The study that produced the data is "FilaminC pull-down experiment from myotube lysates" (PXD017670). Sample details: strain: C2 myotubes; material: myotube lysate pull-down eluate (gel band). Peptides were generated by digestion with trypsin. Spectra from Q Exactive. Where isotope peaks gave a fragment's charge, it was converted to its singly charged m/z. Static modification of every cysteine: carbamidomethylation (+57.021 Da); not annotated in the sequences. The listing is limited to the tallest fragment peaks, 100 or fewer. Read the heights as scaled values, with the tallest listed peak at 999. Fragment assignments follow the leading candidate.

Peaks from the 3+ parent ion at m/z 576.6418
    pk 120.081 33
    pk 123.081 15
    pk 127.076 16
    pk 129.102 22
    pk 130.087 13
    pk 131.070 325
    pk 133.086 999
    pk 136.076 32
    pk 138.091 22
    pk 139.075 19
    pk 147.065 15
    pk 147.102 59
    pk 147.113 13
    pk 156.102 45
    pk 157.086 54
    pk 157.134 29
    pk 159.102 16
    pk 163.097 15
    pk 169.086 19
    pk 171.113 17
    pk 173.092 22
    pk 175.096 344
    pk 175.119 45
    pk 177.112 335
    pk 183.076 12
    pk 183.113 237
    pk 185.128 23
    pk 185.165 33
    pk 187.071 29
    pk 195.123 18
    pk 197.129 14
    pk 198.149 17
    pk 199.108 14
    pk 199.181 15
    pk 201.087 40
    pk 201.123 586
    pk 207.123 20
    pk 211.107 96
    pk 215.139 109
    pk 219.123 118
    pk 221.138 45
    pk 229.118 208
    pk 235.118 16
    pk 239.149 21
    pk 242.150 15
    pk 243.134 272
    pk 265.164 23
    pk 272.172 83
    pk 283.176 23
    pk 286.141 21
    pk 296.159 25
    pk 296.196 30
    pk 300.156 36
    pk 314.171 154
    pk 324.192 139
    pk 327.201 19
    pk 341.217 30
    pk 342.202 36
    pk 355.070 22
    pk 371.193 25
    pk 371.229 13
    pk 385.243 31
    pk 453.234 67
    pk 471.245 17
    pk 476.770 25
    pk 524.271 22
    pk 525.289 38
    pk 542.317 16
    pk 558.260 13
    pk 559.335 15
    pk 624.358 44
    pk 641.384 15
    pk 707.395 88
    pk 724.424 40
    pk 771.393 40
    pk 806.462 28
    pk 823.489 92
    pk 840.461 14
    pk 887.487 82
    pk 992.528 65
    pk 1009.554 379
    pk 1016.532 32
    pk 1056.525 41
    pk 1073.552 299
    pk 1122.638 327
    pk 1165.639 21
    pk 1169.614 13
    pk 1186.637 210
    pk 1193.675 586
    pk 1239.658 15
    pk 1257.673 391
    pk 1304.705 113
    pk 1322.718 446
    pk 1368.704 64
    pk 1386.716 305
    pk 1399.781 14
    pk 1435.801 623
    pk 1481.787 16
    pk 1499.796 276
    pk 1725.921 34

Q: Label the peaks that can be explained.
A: {"175.119": "y1", "272.172": "y2", "542.317": "y4", "641.384": "y5", "887.487": "y7", "1016.532": "y8", "1073.552": "y9", "1186.637": "y10", "1257.673": "y11", "1386.716": "y12", "1499.796": "y13", "229.118": "b2", "342.202": "b3", "471.245": "b4", "525.289": "y4-NH3", "624.358": "y5-NH3", "724.424": "y6-CH4SO", "771.393": "y6-NH3", "823.489": "y7-CH4SO", "1009.554": "y9-CH4SO", "1056.525": "y9-NH3", "1122.638": "y10-CH4SO", "1169.614": "y10-NH3", "1193.675": "y11-CH4SO", "1239.658": "y11-H2O", "1322.718": "y12-CH4SO", "1368.704": "y12-H2O", "1435.801": "y13-CH4SO", "1481.787": "y13-H2O", "211.107": "b2-H2O", "324.192": "b3-H2O", "453.234": "b4-H2O", "524.271": "b5-H2O", "201.123": "a2", "242.150": "int(ALG)", "286.141": "int(GEV)", "296.159": "int(LEA-H2O)", "300.156": "int(LGE)", "314.171": "int(LEA)", "371.193": "int(EALG)"}

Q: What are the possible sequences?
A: EVLEALGEVM(ox)VNRPR
Match probability: 0.99

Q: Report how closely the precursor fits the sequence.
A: The theoretical value, m/z 576.6418, yields a relative error of 0.0 ppm.

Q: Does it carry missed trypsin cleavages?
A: Count: 0.